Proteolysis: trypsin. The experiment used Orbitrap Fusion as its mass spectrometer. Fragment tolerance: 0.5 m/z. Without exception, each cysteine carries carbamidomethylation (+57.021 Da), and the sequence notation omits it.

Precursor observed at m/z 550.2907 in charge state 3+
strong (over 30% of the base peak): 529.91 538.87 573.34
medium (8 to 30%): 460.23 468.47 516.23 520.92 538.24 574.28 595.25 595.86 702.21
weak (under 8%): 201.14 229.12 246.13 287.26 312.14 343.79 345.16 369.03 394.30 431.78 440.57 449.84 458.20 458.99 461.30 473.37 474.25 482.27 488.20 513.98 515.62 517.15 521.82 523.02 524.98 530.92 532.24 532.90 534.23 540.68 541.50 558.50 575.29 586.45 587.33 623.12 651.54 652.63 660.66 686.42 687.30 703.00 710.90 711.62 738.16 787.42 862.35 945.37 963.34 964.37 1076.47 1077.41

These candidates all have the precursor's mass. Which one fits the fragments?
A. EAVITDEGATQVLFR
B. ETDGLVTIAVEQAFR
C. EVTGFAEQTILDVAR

C, i.e. EVTGFAEQTILDVAR. The b and y ion matches total 3 for A, 3 for B and 19 for C.

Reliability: 0.99
Fragment ions: 246.13 is y2 | 287.26 is y5++ | 312.14 is b3-H2O | 343.79 is y6++ | 345.16 is y3 | 458.20 is y8++ | 460.23 is y4 | 461.30 is y4 isotope | 482.27 is b9++ | 516.23 is b5-H2O | 517.15 is b5-H2O isotope | 529.91 is b10-H2O++ | 534.23 is b5 | 538.87 is b10++ | 558.50 is y10++ | 573.34 is y5 | 574.28 is y5 isotope | 595.25 is b11++ | 686.42 is y6 | 687.30 is y6 isotope | 702.21 is b13++ or y13-H2O++ | 710.90 is y13++ | 787.42 is y7 | 862.35 is b8 | 945.37 is b9-H2O | 963.34 is b9 | 964.37 is b9 isotope | 1076.47 is b10 | 1077.41 is b10 isotope